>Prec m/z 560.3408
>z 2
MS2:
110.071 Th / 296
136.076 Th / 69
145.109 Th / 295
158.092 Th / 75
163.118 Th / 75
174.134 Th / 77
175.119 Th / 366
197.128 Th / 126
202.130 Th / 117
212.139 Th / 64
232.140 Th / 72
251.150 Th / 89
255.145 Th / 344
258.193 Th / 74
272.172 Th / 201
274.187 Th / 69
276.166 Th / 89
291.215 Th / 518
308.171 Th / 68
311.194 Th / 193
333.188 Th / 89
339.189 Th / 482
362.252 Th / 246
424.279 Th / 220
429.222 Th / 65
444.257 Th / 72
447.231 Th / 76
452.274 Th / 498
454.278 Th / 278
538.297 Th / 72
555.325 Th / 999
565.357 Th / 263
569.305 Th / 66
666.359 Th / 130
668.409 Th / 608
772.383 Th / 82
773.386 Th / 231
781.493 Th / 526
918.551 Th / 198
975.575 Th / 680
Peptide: [iTRAQ4plex]-GHLLPSVPR
ID confidence: very high
Could also be: none close
Chemical formula: C48[13C]3H86N15[15N]O12 | Bonds covered: 6 of 8 | Protein match: Protein Flattop (Cfap126, Q6P8X9) | Position in protein: 47-55 | Taxon: Mus musculus
Matched peaks:
175.119	y1+ +R
272.172	y2+ +P
555.325	y5+ +PSV
668.409	y6+ +L
781.493	y7+ +L
918.551	y8+ +H
202.130	b1+ +[iTRAQ4plex]-G
339.189	b2+ +H
452.274	b3+ +L
565.357	b4+ +L
158.092	y1-NH3+
255.145	y2-NH3+
538.297	y5-NH3+
174.134	a1+
311.194	a2+
424.279	a3+
197.128	VP internal
251.150	HL internal
110.071	imm H
145.109	whole tag

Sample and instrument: Sample origin: Mus musculus. Digestion protease: trypsin. The mass spectrometer used for acquisition was Q Exactive.